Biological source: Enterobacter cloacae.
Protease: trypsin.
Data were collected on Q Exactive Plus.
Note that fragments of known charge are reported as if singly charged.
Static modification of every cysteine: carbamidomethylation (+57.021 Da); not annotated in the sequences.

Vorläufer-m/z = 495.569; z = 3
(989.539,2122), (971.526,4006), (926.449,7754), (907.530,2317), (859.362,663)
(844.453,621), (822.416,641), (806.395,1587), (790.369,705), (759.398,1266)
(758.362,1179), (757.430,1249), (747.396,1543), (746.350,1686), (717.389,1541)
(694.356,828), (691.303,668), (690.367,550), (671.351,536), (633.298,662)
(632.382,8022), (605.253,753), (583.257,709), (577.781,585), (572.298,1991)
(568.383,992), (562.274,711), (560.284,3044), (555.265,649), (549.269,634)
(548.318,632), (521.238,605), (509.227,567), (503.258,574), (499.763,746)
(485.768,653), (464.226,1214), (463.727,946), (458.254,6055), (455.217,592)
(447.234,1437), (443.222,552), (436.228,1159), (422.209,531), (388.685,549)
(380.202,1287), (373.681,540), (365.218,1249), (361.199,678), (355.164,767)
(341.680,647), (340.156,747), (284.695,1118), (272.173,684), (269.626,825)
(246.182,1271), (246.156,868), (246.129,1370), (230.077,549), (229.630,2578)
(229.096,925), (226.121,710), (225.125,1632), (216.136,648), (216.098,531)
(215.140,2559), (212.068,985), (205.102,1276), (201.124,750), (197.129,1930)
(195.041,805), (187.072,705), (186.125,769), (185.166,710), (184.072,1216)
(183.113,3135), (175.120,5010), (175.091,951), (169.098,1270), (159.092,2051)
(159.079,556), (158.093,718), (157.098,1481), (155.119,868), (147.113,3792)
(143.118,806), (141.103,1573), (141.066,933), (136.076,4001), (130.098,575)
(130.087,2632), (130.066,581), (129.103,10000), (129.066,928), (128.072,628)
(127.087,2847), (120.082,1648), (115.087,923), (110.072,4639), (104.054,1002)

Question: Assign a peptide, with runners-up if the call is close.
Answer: NNDSKPAGENPWR
Confidence: very high

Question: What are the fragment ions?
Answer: 158.093 [y1-NH3], 159.092 [immonium W], 175.120 [y1], 212.068 [b2-NH3], 226.121 [int(PAG)], 229.096 [b2], 229.630 [y3 2+], 355.164 [b7-H2O 2+], 361.199 [y2], 455.217 [y8-NH3 2+], 458.254 [y3], 463.727 [y8 2+], 555.265 [y4-NH3], 572.298 [y4], 758.362 [y6], 926.449 [y8]

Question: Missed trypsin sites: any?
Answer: None.

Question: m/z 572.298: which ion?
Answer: Peak at m/z 572.298, assigned y4: the last 4 residues (NPWR), charge 1+.